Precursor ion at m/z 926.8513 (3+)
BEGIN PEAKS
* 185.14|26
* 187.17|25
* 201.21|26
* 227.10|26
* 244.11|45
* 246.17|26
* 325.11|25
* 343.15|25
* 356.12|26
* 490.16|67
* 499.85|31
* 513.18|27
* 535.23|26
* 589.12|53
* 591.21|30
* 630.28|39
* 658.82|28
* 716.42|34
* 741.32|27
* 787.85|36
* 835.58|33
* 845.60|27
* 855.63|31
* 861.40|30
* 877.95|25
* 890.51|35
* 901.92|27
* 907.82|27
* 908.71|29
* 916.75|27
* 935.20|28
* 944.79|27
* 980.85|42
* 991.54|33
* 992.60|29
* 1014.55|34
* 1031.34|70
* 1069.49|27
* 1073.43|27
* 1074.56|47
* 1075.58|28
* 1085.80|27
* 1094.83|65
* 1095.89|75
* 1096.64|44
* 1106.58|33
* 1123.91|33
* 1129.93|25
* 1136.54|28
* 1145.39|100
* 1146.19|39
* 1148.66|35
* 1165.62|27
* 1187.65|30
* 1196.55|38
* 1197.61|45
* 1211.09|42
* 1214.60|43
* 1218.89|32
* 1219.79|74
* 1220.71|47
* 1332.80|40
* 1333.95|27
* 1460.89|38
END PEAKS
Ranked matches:
1. VDKFVETASIDIQIIDRPGPPQIVK [99%]
Monoisotopic mass: 2777.5327 Da | Explained intensity: 44% | Bond coverage: 17 of 24 | Protein: Myosin-binding protein C, slow-type (MYBPC1, Q00872) | Protein positions: 915-939 | Species: Homo sapiens
Peak annotations: 1145.39 is y21++, 1095.89 is y20++, 1219.79 is y11, 1031.34 is y19++, 490.16 is b4, 1220.71 is y11 iso1, 980.85 is y18++, 1211.09 is b22++, 1332.80 is y12, 1460.89 is y13, 787.85 is y14++, 890.51 is b8, 991.54 is y9, 835.58 is y8, 1106.58 is y10, 1218.89 is y22++, 855.63 is y23+++, 1187.65 is b11-H2O, 1333.95 is y12 iso1, 901.92 is y16++, 246.17 is y2, 343.15 is b3, 187.17 is a2, 325.11 is b3-H2O

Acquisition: The sample derives from Homo sapiens. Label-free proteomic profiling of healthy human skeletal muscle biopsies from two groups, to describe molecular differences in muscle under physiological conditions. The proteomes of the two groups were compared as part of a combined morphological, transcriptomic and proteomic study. Recorded for this sample: material: skeletal muscle biopsy; clinical group: healthy (no neuromuscular disorder); extract: whole tissue protein lysate, tryptic digest. The digest was prepared with trypsin. Acquisition: HCD on Orbitrap Fusion Lumos. Expect fragment mass errors of up to 0.5 m/z.